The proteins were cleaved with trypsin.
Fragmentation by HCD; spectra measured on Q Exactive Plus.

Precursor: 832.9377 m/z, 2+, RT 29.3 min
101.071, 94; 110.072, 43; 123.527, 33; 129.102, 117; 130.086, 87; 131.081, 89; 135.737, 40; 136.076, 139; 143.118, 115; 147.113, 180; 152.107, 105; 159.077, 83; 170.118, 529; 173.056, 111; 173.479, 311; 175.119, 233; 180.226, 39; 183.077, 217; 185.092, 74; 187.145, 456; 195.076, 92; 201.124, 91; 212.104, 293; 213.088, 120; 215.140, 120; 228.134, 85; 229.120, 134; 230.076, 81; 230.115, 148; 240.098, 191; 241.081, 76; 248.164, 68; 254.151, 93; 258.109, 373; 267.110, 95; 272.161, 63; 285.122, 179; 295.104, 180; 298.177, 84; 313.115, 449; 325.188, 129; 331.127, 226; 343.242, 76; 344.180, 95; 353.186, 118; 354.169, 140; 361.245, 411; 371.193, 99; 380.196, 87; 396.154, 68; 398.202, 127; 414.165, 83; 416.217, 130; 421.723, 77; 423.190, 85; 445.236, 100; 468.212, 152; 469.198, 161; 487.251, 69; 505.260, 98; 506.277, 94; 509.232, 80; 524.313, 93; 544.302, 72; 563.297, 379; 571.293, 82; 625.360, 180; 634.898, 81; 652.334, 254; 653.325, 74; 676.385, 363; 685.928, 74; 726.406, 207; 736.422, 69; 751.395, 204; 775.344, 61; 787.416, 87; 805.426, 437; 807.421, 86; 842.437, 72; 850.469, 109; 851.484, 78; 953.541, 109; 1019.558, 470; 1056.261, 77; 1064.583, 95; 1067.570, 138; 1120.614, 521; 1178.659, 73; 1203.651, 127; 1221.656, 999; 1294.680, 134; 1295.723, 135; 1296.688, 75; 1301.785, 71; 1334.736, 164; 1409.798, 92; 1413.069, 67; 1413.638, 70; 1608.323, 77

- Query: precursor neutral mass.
  M = (m/z − 1.00728) × 2 = 1663.861 Da.

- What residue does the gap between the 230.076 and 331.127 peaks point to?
  Between the peaks lies a gap of 101.051, matching threonine (T), for which the residue mass is 101.048.

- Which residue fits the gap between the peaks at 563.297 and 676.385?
  The gap amounts to 113.088; the matching residue is leucine or isoleucine (L/I) at residue mass 113.084.

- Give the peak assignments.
  175.119 [y1 +R]; 506.277 [y4 +TVM]; 563.297 [y5 +G]; 676.385 [y6 +L]; 805.426 [y7 +E]; 1019.558 [y8 +K[hydroxyisobutyryl]]; 1120.614 [y9 +T]; 1221.656 [y10 +T]; 1334.736 [y11 +I]; 173.056 [b2 +GD]; 230.076 [b3 +G]; 331.127 [b4 +T]; 787.416 [y7-H2O]; 1203.651 [y10-H2O]; 313.115 [b4-H2O]; 842.437 [b8-H2O]; 421.723 [b8-H2O++]; 571.293 [b11-H2O++]; 254.151 [int GTI-H2O]; 272.161 [int GTI]

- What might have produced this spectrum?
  {"GDGTITTK[hydroxyisobutyryl]ELGTVMR": "very likely"}

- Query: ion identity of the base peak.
  The signal at m/z 1221.656 is annotated y10: the last 10 residues (TTKELGTVMR), charge 1+.

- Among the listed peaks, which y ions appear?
  y1, y4, y5, y6, y7, y8, y9, y10 and y11.

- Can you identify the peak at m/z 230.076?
  The identity of the m/z 230.076 peak is b3: the first 3 residues (GDG), charge 1+.